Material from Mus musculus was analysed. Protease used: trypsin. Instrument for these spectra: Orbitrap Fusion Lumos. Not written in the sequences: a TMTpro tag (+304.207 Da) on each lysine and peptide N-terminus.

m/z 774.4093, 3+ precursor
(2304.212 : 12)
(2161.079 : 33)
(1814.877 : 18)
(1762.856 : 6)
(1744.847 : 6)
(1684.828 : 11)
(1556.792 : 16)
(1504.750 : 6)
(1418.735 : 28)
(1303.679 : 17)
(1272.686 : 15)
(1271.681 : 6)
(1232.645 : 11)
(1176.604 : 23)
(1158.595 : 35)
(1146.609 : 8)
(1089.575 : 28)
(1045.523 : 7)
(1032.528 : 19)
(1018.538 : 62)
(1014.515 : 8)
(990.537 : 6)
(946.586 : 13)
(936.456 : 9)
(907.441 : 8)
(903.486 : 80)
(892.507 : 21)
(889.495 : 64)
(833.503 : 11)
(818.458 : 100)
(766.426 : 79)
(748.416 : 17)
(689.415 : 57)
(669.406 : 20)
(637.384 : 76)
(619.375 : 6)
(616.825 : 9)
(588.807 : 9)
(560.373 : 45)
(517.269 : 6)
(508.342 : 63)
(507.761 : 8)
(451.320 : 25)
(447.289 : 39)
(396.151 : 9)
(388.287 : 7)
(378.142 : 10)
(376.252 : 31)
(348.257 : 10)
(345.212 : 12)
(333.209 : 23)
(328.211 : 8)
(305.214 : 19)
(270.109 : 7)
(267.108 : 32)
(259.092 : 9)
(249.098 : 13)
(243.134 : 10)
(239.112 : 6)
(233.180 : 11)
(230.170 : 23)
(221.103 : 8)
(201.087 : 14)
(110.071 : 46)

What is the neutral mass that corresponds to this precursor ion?
In daltons, 2320.206, from (m/z − 1.00728) × 3.

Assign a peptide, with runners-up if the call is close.
AALEEAEASLEHEEGK, confident, 99%

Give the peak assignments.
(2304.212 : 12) ?
(2161.079 : 33) ?
(1814.877 : 18) ?
(1762.856 : 6) ?
(1744.847 : 6) ?
(1684.828 : 11) b13
(1556.792 : 16) ?
(1504.750 : 6) ?
(1418.735 : 28) b11
(1303.679 : 17) y9
(1272.686 : 15) ?
(1271.681 : 6) b10-H2O
(1232.645 : 11) y8
(1176.604 : 23) b9
(1158.595 : 35) b9-H2O
(1146.609 : 8) ?
(1089.575 : 28) b8
(1045.523 : 7) ?
(1032.528 : 19) y6
(1018.538 : 62) b7
(1014.515 : 8) y6-H2O
(990.537 : 6) a7
(946.586 : 13) ?
(936.456 : 9) ?
(907.441 : 8) b14 2+
(903.486 : 80) y5
(892.507 : 21) ?
(889.495 : 64) b6
(833.503 : 11) ?
(818.458 : 100) b5
(766.426 : 79) y4
(748.416 : 17) y4-H2O
(689.415 : 57) b4
(669.406 : 20) ?
(637.384 : 76) y3
(619.375 : 6) y3-H2O
(616.825 : 9) y8 2+
(588.807 : 9) ?
(560.373 : 45) b3
(517.269 : 6) ?
(508.342 : 63) y2
(507.761 : 8) y6-H2O 2+
(451.320 : 25) y1
(447.289 : 39) b2
(396.151 : 9) EHE internal
(388.287 : 7) ?
(378.142 : 10) EHE-H2O internal
(376.252 : 31) b1
(348.257 : 10) a1
(345.212 : 12) ?
(333.209 : 23) ?
(328.211 : 8) ?
(305.214 : 19) tag ion
(270.109 : 7) ?
(267.108 : 32) EH internal
(259.092 : 9) EE internal
(249.098 : 13) EH-H2O internal
(243.134 : 10) LE internal
(239.112 : 6) EH-CO internal
(233.180 : 11) ?
(230.170 : 23) ?
(221.103 : 8) ?
(201.087 : 14) EA internal
(110.071 : 46) imm H